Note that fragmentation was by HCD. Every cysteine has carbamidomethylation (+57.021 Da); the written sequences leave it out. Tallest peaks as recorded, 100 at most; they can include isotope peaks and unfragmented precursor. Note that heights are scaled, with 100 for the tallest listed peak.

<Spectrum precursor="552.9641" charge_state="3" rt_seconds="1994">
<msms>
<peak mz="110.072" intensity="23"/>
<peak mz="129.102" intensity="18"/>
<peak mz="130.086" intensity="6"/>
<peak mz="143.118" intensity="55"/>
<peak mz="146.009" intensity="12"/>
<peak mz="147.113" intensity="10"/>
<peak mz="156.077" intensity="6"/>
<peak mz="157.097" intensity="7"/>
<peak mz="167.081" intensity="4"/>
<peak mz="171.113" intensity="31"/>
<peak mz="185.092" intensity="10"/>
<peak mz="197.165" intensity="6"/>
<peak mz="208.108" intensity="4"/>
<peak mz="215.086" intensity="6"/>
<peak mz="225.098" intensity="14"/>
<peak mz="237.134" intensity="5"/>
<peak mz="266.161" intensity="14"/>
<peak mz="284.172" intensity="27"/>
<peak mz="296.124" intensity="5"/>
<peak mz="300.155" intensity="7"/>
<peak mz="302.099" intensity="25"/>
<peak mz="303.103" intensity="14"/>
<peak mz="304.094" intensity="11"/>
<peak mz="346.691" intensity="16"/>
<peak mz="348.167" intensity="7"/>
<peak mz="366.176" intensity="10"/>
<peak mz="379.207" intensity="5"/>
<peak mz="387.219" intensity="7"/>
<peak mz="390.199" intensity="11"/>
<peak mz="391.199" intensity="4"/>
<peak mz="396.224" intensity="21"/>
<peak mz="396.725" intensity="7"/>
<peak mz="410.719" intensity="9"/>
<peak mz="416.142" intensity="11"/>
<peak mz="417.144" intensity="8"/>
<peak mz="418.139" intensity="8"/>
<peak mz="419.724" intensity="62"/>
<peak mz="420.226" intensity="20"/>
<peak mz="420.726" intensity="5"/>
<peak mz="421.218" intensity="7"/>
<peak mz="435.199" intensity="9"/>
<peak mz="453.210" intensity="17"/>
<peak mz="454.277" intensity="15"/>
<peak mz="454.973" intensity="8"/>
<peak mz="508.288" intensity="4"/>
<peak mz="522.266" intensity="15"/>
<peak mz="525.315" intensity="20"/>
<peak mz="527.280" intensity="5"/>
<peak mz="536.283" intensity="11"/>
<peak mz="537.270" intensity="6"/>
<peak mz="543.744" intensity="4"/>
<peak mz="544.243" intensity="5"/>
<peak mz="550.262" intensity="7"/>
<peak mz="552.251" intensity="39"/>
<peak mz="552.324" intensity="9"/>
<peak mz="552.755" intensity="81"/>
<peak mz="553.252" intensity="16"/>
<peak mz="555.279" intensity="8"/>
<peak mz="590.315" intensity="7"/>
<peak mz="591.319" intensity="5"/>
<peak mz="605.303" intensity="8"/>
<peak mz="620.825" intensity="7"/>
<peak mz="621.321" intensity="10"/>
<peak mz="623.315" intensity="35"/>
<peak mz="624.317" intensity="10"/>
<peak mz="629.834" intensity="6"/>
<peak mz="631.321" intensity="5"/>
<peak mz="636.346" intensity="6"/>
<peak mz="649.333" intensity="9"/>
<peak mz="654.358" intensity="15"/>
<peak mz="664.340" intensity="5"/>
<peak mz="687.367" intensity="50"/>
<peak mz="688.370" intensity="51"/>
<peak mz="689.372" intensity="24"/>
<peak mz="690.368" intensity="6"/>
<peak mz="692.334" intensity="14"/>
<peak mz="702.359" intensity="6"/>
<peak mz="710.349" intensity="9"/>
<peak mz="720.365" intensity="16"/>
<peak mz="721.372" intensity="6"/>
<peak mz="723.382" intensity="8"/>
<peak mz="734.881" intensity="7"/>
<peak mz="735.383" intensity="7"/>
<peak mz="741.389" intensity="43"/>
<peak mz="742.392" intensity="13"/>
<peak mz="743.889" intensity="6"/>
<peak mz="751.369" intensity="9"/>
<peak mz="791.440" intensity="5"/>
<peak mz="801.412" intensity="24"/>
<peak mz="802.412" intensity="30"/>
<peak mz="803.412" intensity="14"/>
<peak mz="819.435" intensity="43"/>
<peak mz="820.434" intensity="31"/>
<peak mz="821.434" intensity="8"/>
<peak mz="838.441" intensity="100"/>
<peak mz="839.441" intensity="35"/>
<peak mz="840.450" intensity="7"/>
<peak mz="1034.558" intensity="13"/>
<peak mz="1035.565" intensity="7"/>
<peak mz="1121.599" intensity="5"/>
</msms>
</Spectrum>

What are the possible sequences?
AVQ[+0.9840]VHSPVPSEAGIHK - 99%

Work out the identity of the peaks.
y8 838.441, y8++ 419.724, a2 143.118, b8 819.435, y7 741.389, y8 iso1 839.441, b6 623.315, b8 iso1 820.434, b2 171.113, b8-NH3 802.412, y2 284.172, immonium H 110.072, y5 525.315, y8++ iso1 420.226, y1-H2O 129.102, internal Q[+0.9840]VHS 453.210, b7 720.365, y6 654.358, y4 454.277, y2-H2O 266.161, b8-NH3 iso1 803.412, internal HS 225.098, y10 1034.558, y7 iso1 742.392, b5 536.283, y12-NH3++ 621.321, internal SP 185.092, y1 147.113, b6 iso1 624.317, internal Q[+0.9840]VH 366.176, y8-H2O++ 410.719, b6-H2O 605.303, b8 iso2 821.434, internal PSEAGI 555.279, y7-H2O 723.382, y14-H2O++ iso1 735.383, internal VHSP 421.218, y10 iso1 1035.565, y12-H2O++ 620.825, internal SP-CO 157.097, y8 iso2 840.450, b3 300.155, y14-H2O++ 734.881, y12++ 629.834, y14++ 743.889, y6-H2O 636.346, b7-H2O 702.359, y1-NH3 130.086, b7 iso1 721.372, y11 1121.599, y8++ iso2 420.726, internal VH 237.134, a8 791.440, internal AGIH 379.207, y5-NH3 508.288, internal SP-H2O 167.081

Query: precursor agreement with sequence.
The calculated m/z is 552.9616, so the error is +4.4 ppm.

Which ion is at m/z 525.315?
m/z 525.315 is labelled y5, which refers to the last 5 residues (AGIHK), charge 1+.